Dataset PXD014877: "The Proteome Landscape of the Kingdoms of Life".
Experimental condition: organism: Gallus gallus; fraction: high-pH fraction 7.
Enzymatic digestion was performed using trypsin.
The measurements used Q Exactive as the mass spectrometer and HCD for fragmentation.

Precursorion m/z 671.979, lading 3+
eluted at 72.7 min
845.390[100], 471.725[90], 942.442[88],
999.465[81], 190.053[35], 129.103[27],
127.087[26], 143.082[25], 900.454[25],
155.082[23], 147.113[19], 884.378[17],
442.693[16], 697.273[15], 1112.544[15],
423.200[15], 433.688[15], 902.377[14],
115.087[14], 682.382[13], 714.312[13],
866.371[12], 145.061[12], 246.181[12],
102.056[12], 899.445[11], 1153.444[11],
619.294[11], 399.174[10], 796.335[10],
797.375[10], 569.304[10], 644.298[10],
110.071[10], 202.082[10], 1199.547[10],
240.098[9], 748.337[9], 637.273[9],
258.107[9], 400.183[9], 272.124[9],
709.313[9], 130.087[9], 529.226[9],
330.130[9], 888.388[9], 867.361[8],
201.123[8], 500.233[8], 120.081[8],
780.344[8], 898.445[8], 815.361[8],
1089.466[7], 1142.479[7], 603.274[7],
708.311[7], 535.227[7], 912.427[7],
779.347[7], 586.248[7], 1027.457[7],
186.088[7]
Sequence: AAEQEGQTSLGPPEEDEVK
Confidence: 0.99
Chemical formula: C83H132N22O36
Monoisotopic mass: 2012.9175 Da
Matched intensity: 66%
Neutral mass: 2012.915 Da
Peak assignments: 102.056 Imm-E; 115.087 a2; 127.087 internal GP-CO; 129.103 y1-H2O; 130.087 y1-NH3; 143.082 b2; 147.113 y1; 155.082 internal GP; 186.088 internal GQ; 201.123 internal SL; 240.098 internal EQ-H2O; 246.181 y2; 258.107 internal EQ; 272.124 b3; 400.183 b4; 423.200 y7^2+; 471.725 y8^2+; 500.233 y9^2+; 529.226 b5; 586.248 b6; 619.294 y5; 697.273 b7-NH3; 714.312 b7; 748.337 y6; 815.361 b8; 845.390 y7; 884.378 b9-H2O; 942.442 y8; 999.465 y9; 1112.544 y10